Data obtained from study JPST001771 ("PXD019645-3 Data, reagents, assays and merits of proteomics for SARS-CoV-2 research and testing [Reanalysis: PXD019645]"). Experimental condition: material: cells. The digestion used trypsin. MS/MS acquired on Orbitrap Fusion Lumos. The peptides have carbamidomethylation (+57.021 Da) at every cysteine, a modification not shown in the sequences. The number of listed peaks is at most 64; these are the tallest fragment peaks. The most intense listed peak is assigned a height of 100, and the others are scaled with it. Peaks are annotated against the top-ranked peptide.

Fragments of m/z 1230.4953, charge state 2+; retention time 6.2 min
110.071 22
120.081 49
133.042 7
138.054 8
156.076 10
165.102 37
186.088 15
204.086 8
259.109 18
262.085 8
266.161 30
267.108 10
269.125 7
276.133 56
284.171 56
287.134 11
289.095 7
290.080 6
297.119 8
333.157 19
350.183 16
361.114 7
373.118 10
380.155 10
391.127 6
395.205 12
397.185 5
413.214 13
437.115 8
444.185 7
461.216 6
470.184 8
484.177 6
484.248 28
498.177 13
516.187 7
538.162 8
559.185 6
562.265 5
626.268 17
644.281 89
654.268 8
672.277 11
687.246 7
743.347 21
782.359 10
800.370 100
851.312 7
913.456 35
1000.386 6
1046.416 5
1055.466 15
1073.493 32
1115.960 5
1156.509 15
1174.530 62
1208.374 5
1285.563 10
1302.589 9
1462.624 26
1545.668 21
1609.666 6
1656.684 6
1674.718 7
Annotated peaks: 110.071: immonium H, 120.081: immonium F, 133.042: immonium C(cam), 186.088: int. QG, 259.109: b2-NH3, 262.085: int. TC, 266.161: y2-H2O, 267.108: int. EH, 269.125: int. GQT-H2O, 276.133: b2, 284.171: y2, 287.134: int. GQT, 289.095: int. CQ, 290.080: int. CE, 333.157: b3, 361.114: int. CAE, 373.118: int. TCE-H2O, 391.127: int. TCE, 395.205: y3-H2O, 413.214: y3, 437.115: int. CEM[Oxidation], 444.185: b4-NH3, 461.216: b4, 484.248: y4, 498.177: int. CAEH, 538.162: int. TCEM[Oxidation], 562.265: b5, 626.268: y5-H2O, 644.281: y5, 743.347: y6, 782.359: y7-H2O, 800.370: y7, 913.456: y8, 1000.386: y16++, 1055.466: y9-H2O, 1073.493: y9, 1156.509: y10-H2O, 1174.530: y10, 1285.563: y11-NH3, 1302.589: y11, 1462.624: y12, 1545.668: y13-CH4SO, 1609.666: y13
Likeliest peptide: FQGQTCEM[Oxidation]CQTCLGVCAEHK (99%)
Mods: oxidation on M8; Formula: C97H154N30O35S5; Monoisotopic mass: 2458.9796 Da; Mass error: -1.5 ppm; Intensity explained: 83%; Bond coverage: 16 of 19; Measured neutral mass: 2458.976 Da; Residues whose order the peaks leave open: F1-Q2, C6-E7, H19-K20